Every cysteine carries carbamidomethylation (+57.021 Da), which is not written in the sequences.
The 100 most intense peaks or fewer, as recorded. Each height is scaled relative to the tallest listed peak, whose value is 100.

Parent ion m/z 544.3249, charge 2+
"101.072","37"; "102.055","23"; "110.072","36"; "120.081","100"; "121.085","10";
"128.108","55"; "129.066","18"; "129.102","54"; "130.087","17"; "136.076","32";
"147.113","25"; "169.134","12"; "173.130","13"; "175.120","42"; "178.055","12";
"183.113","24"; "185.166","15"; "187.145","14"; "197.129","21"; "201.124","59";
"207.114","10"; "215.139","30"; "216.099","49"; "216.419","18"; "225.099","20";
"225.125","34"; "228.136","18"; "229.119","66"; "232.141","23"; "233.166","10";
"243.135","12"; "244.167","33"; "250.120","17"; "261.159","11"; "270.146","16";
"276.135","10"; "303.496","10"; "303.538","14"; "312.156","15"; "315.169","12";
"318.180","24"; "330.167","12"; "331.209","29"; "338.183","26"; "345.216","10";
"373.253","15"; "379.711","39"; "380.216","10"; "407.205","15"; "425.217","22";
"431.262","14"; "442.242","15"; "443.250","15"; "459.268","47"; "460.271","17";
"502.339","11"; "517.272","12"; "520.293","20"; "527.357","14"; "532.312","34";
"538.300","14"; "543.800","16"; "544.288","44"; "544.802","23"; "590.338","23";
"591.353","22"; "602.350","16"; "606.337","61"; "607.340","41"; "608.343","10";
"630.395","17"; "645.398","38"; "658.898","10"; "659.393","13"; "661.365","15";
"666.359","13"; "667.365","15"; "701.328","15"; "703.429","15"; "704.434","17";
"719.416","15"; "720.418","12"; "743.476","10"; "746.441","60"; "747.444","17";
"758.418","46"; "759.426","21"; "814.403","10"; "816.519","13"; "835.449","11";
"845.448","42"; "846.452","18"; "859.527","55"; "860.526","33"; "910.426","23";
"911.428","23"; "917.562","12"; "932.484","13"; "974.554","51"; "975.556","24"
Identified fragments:
147.11  y1+
261.16  y2+
318.18  y3+
431.26  y4+
532.31  y5+
645.40  y6+
746.44  y7+
859.53  y8+
974.55  y9+
229.12  b2+
443.25  b4+
129.10  y1-H2O+
130.09  y1-NH3+
201.12  a2+
312.16  internal DLT-H2O
330.17  internal DLT
747.44  y7+ isotope
860.53  y8+ isotope
975.56  y9+ isotope
Top candidate: IDLTLTIGNK
Chance of being right: 0.99
PTMs: none
Calculated monoisotopic mass: 1086.6285 Da
Explained intensity: 26%
Cleavages seen: 9 of 9
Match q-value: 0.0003
Probably co-isolated: SHLSLQEDLFQVGR (3+, m/z 543.62): y1+ 175.12, b2+ 225.10, y2+ 232.14, y3+ 331.21, b3+ 338.18, b4+ 425.22, y4+ 459.27, b5+ 538.30, y5+ 606.34, b6+ 666.36, b8+ 910.43

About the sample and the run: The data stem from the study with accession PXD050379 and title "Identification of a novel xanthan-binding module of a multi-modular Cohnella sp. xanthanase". Organism: Cohnella sp. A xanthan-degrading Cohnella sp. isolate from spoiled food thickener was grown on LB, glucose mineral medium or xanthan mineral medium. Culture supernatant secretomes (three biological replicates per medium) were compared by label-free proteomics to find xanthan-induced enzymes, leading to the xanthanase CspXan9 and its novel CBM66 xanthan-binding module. Sample conditions: strain: 56 VKM B-36720; genome: JAZDQE000000000; material: culture supernatant (secretome); extract: in-gel tryptic digest. Protein digestion was performed with trypsin. For these measurements the instrument was Q Exactive HF and fragmentation was done by HCD.